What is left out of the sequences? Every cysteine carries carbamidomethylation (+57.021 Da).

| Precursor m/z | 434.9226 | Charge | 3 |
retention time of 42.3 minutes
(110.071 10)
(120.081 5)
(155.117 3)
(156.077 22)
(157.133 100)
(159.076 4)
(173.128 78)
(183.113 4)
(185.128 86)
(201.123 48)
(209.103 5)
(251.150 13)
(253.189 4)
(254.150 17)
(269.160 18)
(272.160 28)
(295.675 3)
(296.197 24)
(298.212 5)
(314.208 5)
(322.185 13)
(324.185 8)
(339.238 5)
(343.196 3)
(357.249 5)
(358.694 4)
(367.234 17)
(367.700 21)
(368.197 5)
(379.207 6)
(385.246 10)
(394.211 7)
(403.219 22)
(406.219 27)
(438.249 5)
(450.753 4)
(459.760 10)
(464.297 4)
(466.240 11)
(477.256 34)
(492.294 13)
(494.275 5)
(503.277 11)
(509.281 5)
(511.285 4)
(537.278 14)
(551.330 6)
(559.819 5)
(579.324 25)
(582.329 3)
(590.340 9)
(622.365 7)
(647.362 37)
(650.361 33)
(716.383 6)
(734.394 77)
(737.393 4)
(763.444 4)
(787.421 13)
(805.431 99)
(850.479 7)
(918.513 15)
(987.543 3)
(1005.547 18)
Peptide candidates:
1. LALSIASGLAHLH 99%
PTMs: none
Formula: C59H99N17O16
Share of listed intensity explained: 85%
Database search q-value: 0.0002
Specificity: one end was not made by the enzyme
Stretches of unproven order: L1-A2
Interpreted peaks:
(110.071 10) = imm. H
(120.081 5) = ?
(155.117 3) = ?
(156.077 22) = y(1)
(157.133 100) = a(2)
(159.076 4) = internal AS
(173.128 78) = internal LS-28
(183.113 4) = internal LS-18
(185.128 86) = b(2)
(201.123 48) = internal LS
(209.103 5) = internal AH
(251.150 13) = y(2)-18
(253.189 4) = ?
(254.150 17) = internal ALS-18
(269.160 18) = y(2)
(272.160 28) = internal ALS
(295.675 3) = y(5)(2+)
(296.197 24) = internal LSI-18
(298.212 5) = b(3)
(314.208 5) = internal LSI
(322.185 13) = internal LAH
(324.185 8) = y(6)(2+)
(339.238 5) = ?
(343.196 3) = ?
(357.249 5) = a(4)
(358.694 4) = y(7)-18(2+)
(367.234 17) = b(4)-18
(367.700 21) = y(7)(2+)
(368.197 5) = y(7)(2+) M+1
(379.207 6) = internal GLAH
(385.246 10) = b(4)
(394.211 7) = y(8)-18(2+)
(403.219 22) = y(8)(2+)
(406.219 27) = y(3)
(438.249 5) = ?
(450.753 4) = y(9)-18(2+)
(459.760 10) = y(9)(2+)
(464.297 4) = ?
(466.240 11) = ?
(477.256 34) = y(4)
(492.294 13) = ?
(494.275 5) = y(10)-18(2+)
(503.277 11) = y(10)(2+)
(509.281 5) = ?
(511.285 4) = ?
(537.278 14) = ?
(551.330 6) = ?
(559.819 5) = y(11)(2+)
(579.324 25) = ?
(582.329 3) = ?
(590.340 9) = y(5)
(622.365 7) = ?
(647.362 37) = y(6)
(650.361 33) = ?
(716.383 6) = y(7)-18
(734.394 77) = y(7)
(737.393 4) = ?
(763.444 4) = ?
(787.421 13) = y(8)-18
(805.431 99) = y(8)
(850.479 7) = ?
(918.513 15) = y(9)
(987.543 3) = y(10)-18
(1005.547 18) = y(10)

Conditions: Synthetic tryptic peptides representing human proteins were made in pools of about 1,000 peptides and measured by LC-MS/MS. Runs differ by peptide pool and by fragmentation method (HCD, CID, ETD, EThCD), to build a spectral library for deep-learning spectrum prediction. Sample details: run type: standard; material: synthetic tryptic peptide pool. MS2 spectra: HCD, acquired on Orbitrap Fusion ETD. Sample: chemically synthesised peptides.